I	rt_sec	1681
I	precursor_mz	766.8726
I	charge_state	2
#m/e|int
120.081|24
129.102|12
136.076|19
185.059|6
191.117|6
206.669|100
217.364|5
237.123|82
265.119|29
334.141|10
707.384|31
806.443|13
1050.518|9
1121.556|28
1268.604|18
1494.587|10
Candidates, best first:
1) TYFADEVGSYKPR 0.90
Elemental formula: C70H101N17O22
Mass error: -0.0 ppm
From protein: Hydrolase related to 2-haloalkanoic acid dehalogenase (PF0165, Q8U4C3)
Species: Pyrococcus furiosus
Observed mass: 1531.731 Da
Peak identities:
120.081 → immonium F
136.076 → immonium Y
237.123 → a2
265.119 → b2
334.141 → FAD internal
707.384 → y6
806.443 → y7
1050.518 → y9
1121.556 → y10
1268.604 → y11

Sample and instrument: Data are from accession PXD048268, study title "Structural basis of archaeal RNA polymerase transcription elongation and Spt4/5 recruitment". Material from Pyrococcus furiosus was analysed. Proteolytic enzyme: trypsin. The mass spectrometer was Q Exactive HF.